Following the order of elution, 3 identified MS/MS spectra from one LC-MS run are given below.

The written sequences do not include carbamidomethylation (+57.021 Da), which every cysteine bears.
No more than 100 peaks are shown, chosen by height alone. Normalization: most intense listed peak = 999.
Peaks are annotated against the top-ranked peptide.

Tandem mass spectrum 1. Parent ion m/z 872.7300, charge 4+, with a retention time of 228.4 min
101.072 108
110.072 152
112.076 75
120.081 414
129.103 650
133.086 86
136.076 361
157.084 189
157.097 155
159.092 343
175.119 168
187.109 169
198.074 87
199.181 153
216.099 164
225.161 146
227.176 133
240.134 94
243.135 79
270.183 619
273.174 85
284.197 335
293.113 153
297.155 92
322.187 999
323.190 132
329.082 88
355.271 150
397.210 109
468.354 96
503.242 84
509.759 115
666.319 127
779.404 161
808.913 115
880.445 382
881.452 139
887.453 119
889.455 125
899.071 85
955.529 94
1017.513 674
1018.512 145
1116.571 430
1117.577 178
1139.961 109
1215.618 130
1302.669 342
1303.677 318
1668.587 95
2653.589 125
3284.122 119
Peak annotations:
175.119 y1 +R
322.187 y2 +F
666.319 y5 +QTD
779.404 y6 +L
880.445 y7 +T
1017.513 y8 +H
1116.571 y9 +V
1302.669 y11 +SV
808.913 y14 2+ +SQV
157.097 b2 +VG
270.183 b3 +L
129.103 a2
187.109 int(VS)
199.181 int(LL-CO)
216.099 int(SQ)
227.176 int(LL)
243.135 int(LE)
284.197 int(GLL)
293.113 int(EY)
101.072 imm. Q
110.072 imm. H
120.081 imm. F
136.076 imm. Y
323.190 y2 iso1
881.452 y7 iso1
1018.512 y8 iso1
1117.577 y9 iso1
1303.677 y11 iso1
Likeliest peptide: VGLLLEYEAQKLSLVDVSQVSVVHTLQTDFR at M+1
Estimated confidence: 90%
Modified residues: none
Protein: SPRY domain-containing protein 4 (SPRYD4, Q8WW59)
Precursor neutral mass: 3486.891 Da (M+1 peak)
Stretches of unproven order: V1-G2, L4-V17, S18-V20, S21-V22, Q27-D29

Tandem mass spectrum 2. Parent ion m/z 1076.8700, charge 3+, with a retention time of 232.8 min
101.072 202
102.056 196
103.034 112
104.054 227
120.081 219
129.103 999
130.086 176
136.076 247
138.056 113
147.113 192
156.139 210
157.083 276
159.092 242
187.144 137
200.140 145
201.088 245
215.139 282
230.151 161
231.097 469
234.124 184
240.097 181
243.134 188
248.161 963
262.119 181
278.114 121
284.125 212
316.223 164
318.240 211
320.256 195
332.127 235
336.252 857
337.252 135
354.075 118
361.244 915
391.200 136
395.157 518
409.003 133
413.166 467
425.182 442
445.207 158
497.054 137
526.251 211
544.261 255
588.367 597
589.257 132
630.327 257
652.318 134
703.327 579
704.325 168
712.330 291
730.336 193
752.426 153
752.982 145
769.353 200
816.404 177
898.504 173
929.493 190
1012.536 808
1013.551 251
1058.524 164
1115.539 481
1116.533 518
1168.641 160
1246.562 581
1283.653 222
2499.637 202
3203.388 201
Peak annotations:
147.113 y1 +K
248.161 y2 +T
361.244 y3 +L
588.367 y5 +NI
898.504 y7 +FY
1012.536 y8 +N
1168.641 y10 +GV
1283.653 y11 +D
201.088 b2 +EA
544.261 b5 +TEL
730.336 b6 +W
1115.539 b10
1246.562 b11 +M
129.103 y1-H2O
130.086 y1-NH3
230.151 y2-H2O
284.125 b3-H2O
413.166 b4-H2O
526.251 b5-H2O
712.330 b6-H2O
769.353 b7-H2O
102.056 a1
187.144 int(LT-CO)
200.140 int(KA)
215.139 int(LT)
231.097 int(TE)
234.124 int(NF-CO)
243.134 int(EL)
262.119 int(NF)
278.114 int(YN)
332.127 int(AEM)
391.200 int(YNI)
425.182 int(NFY)
101.072 imm. Q
104.054 imm. M
120.081 imm. F
136.076 imm. Y
159.092 imm. W
1116.533 b10 iso1
Likeliest peptide: EATELWGKAEMIIEQNTDGVNFYNILTK at M+1
Estimated confidence: 85%
Modified residues: none
Protein: Retinoid-inducible serine carboxypeptidase (SCPEP1, Q9HB40)
Precursor neutral mass: 3227.588 Da (M+1 peak)
Stretches of unproven order: E1-A2, T3-L5, G7-E10, I12-T17, G19-V20, F22-Y23, N24-I25

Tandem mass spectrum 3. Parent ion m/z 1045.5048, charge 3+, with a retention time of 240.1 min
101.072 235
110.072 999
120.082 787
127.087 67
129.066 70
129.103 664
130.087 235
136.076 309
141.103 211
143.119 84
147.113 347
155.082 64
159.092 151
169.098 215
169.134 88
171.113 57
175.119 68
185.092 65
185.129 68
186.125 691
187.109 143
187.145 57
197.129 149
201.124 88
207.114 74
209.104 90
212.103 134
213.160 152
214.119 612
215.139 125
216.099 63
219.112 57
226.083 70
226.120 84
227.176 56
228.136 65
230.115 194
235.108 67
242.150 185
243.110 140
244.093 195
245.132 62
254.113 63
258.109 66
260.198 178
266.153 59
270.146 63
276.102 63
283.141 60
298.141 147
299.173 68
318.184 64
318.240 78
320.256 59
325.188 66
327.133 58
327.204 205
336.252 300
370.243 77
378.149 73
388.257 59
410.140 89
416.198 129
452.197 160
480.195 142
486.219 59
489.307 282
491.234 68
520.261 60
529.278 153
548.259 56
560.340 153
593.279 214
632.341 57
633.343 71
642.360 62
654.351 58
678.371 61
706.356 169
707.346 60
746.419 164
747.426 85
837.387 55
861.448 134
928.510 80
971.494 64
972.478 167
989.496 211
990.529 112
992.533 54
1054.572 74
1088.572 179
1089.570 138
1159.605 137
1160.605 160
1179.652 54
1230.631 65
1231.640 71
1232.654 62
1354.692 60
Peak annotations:
147.113 y1 +K
260.198 y2 +I
388.257 y3 +Q
489.307 y4 +T
560.340 y5 +A
746.419 y6 +W
861.448 y7 +D
989.496 y8 +Q
1088.572 y9 +V
1159.605 y10 +A
1230.631 y11 +A
129.066 b2 +GA
276.102 b3 +M[Oxidation]
480.195 b5 +GF
593.279 b6 +L
706.356 b7 +L
837.387 b8 +M
129.103 y1-H2O
130.087 y1-NH3
370.243 y3-H2O
971.494 y8-H2O
972.478 y8-NH3
212.103 b3-CH4SO
529.278 b6-CH4SO
642.360 b7-CH4SO
101.072 a2
452.197 a5
242.150 int(AAV)
299.173 int(IAN)
318.184 int(GFL)
410.140 int(MYD)
120.082 imm. F
136.076 imm. Y
159.092 imm. W
747.426 y6 iso1
1089.570 y9 iso1
1160.605 y10 iso1
1231.640 y11 iso1
Likeliest peptide: GAM[Oxidation]GFLLMYDIANQESFAAVQDWATQIK
Estimated confidence: 99%
Modified residues: oxidation on M3
Protein: Ras-related protein Rab-3D (RAB3D, O95716)
Precursor neutral mass: 3133.493 Da
Stretches of unproven order: G1-A2, G4-F5, Y9-F17

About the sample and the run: The sample was prepared from Homo sapiens. Enzymatic digestion was performed using trypsin. Spectra were acquired by HCD fragmentation.